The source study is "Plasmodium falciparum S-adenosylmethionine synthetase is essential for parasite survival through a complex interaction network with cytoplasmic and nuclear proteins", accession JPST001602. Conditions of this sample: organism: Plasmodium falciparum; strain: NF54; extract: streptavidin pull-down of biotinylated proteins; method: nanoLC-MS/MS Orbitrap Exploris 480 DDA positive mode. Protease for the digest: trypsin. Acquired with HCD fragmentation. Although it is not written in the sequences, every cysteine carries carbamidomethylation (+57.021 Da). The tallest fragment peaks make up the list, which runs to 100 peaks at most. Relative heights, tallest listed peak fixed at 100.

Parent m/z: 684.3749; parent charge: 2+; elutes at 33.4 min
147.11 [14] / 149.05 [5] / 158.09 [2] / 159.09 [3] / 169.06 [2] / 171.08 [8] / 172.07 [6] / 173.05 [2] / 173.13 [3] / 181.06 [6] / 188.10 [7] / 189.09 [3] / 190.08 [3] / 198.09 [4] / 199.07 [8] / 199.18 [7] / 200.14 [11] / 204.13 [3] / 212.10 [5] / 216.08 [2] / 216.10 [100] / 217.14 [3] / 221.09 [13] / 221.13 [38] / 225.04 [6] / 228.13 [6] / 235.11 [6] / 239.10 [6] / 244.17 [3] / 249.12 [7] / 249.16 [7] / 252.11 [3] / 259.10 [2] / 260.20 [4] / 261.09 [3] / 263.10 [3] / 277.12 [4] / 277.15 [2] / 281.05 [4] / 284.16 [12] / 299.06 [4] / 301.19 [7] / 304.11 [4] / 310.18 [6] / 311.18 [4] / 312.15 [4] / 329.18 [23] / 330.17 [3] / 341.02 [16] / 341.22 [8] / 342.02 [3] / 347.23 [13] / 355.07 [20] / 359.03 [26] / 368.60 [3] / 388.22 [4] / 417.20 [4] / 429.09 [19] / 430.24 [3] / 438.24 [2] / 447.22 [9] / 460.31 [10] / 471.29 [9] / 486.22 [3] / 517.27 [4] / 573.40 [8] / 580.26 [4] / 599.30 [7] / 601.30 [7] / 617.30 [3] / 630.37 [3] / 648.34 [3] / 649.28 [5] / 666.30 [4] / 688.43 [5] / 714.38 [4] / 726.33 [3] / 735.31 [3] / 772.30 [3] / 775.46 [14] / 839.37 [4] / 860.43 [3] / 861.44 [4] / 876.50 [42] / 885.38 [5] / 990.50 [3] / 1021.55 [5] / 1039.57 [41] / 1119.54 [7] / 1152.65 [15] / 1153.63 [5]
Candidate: TNLYTSDILSIK
Confidence: confident, 99%
Theoretical neutral mass: 1366.7344 Da
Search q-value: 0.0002
Residues the ladder does not order: T1-N2
Annotation: {"y1": 147.11, "int(TS-H2O)": 171.08, "a2": 188.10, "int(TS)": 189.09, "b2-H2O": 198.09, "b2-NH3": 199.07, "int(NL-CO)": 200.14, "b2": 216.10, "int(NL)": 228.13, "int(LY-CO)": 249.16, "y2": 260.20, "int(LY)": 277.15, "a3": 301.19, "int(TSD)": 304.11, "b3-NH3": 312.15, "b3": 329.18, "y3": 347.23, "int(TSDI)": 417.20, "y4": 460.31, "y5": 573.40, "y6": 688.43, "y7": 775.46, "y8": 876.50, "y9-H2O": 1021.55, "y9": 1039.57, "y10": 1152.65}